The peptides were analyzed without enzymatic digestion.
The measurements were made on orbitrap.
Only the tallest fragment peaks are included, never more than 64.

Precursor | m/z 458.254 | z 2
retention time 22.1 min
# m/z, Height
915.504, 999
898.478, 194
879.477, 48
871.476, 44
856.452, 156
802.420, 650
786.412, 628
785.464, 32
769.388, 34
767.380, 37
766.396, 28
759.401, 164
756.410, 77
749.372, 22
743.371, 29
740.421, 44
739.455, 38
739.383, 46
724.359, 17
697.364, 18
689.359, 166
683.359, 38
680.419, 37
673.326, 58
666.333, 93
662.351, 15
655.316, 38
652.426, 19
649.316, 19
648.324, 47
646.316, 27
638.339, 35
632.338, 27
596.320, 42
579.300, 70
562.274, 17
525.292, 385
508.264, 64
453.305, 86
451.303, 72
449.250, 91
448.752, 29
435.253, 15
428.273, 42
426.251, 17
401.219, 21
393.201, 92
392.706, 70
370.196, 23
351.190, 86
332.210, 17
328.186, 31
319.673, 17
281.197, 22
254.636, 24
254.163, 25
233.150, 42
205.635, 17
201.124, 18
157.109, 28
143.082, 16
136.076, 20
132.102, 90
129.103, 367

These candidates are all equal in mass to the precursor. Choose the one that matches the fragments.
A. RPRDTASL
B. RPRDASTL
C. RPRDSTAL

Select B (RPRDASTL). The counts of b and y ions that match are 7 for A, 9 for B and 6 for C.

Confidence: confident, 99%
Peak labels: 132.10 -> y1, 233.15 -> y2, 254.16 -> b2, 254.64 -> b4-NH3(2+), 392.71 -> b7(2+), 449.25 -> p-H2O(2+), 508.26 -> b4-NH3, 525.29 -> b4, 579.30 -> b5-NH3, 596.32 -> b5, 662.35 -> y6, 666.33 -> b6-NH3, 683.36 -> b6, 759.40 -> y7, 766.40 -> b7-H2O, 767.38 -> b7-NH3, 915.50 -> p